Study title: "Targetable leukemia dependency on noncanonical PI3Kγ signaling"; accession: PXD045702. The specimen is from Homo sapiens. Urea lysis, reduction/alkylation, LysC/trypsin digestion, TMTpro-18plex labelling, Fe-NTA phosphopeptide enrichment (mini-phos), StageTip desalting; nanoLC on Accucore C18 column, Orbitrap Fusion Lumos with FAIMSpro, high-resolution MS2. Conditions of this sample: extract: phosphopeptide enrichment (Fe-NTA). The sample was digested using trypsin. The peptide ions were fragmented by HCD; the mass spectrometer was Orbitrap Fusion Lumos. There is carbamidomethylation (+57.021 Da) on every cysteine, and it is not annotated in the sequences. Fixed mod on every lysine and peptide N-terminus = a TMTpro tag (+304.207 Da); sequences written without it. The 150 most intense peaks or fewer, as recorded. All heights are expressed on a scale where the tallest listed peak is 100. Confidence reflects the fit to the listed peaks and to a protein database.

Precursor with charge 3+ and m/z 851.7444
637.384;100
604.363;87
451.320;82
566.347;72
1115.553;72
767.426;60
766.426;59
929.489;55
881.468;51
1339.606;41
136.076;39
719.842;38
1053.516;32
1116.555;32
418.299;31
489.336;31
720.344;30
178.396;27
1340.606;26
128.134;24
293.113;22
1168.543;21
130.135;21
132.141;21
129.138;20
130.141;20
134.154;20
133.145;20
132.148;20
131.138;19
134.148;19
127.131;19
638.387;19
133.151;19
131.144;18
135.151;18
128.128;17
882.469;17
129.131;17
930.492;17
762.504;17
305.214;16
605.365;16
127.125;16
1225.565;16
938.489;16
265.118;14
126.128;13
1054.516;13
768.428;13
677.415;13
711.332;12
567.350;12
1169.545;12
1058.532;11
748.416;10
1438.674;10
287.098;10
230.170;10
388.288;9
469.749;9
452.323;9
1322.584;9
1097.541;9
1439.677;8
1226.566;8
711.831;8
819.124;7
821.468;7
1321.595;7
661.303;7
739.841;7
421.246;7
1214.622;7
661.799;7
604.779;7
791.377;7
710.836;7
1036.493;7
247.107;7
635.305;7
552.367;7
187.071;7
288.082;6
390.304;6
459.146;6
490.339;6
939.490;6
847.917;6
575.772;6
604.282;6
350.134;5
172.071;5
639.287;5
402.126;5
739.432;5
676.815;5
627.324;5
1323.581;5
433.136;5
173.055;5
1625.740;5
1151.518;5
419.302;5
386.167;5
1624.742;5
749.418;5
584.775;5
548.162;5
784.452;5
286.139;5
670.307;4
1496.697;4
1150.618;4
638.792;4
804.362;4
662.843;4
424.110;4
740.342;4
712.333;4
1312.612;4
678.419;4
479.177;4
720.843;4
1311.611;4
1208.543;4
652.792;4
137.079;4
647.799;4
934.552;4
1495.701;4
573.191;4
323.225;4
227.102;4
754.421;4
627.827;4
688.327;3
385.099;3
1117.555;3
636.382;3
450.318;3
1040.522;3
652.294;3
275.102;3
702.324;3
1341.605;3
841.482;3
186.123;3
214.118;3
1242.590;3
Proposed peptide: LADYNGDDGNVGEYEADK, 99%
Elemental formula: C97[13C]14H167N23[15N]4O41
Theoretical neutral mass: 2552.2164 Da
Precursor mass error: -2.0 ppm
Explained intensity: 80%
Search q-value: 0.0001
Protein: Protein GOLM2 (GOLM2, Q6P4E1)
Position in protein: 376-393
Residues the ladder does not order: none
Peaks accounted for: 451.320 -> y1, 566.347 -> y2, 637.384 -> y3, 766.426 -> y4, 929.489 -> y5, 1058.532 -> y6, 1115.553 -> y7, 1214.622 -> y8, 418.299 -> b1, 489.336 -> b2, 604.363 -> b3, 767.426 -> b4, 881.468 -> b5, 938.489 -> b6, 1053.516 -> b7, 1168.543 -> b8, 1225.565 -> b9, 1339.606 -> b10, 1438.674 -> b11, 1495.701 -> b12, 1624.742 -> b13, 748.416 -> y4-H2O, 1040.522 -> y6-H2O, 1097.541 -> y7-H2O, 1036.493 -> b7-NH3, 1151.518 -> b8-NH3, 1208.543 -> b9-NH3, 1321.595 -> b10-H2O, 1322.584 -> b10-NH3, 390.304 -> a1, 739.432 -> a4, 1311.611 -> a10, 172.071 -> internal-NG, 173.055 -> internal-GD, 186.123 -> internal-NV-CO, 187.071 -> internal-AD, 214.118 -> internal-NV, 265.118 -> internal-EY-CO, 275.102 -> internal-EY-H2O, 286.139 -> internal-VGE, 287.098 -> internal-NGD, 288.082 -> internal-GDD, 293.113 -> internal-EY, 350.134 -> internal-ADY, 386.167 -> internal-DGNV, 402.126 -> internal-NGDD, 479.177 -> internal-GEYE, 136.076 -> imm. Y, 305.214 -> cleaved tag, 126.128 -> reporter ion, 127.125 -> reporter ion, 127.131 -> reporter ion, 128.128 -> reporter ion, 128.134 -> reporter ion, 129.131 -> reporter ion, 129.138 -> reporter ion, 130.135 -> reporter ion, 130.141 -> reporter ion, 131.138 -> reporter ion, 131.144 -> reporter ion, 132.141 -> reporter ion, 132.148 -> reporter ion, 133.145 -> reporter ion, 133.151 -> reporter ion, 134.148 -> reporter ion, 134.154 -> reporter ion, 135.151 -> reporter ion, 137.079 -> imm. Y iso1, 419.302 -> b1 iso1, 452.323 -> y1 iso1, 490.339 -> b2 iso1, 567.350 -> y2 iso1, 605.365 -> b3 iso1, 638.387 -> y3 iso1, 749.418 -> y4-H2O iso1, 768.428 -> b4 iso1, 882.469 -> b5 iso1, 930.492 -> y5 iso1, 939.490 -> b6 iso1, 1054.516 -> b7 iso1, 1116.555 -> y7 iso1, 1117.555 -> y7 iso2, 1169.545 -> b8 iso1, 1226.566 -> b9 iso1, 1312.612 -> a10 iso1, 1323.581 -> b10-NH3 iso1, 1340.606 -> b10 iso1, 1341.605 -> b10 iso2, 1439.677 -> b11 iso1, 1496.697 -> b12 iso1, 1625.740 -> b13 iso1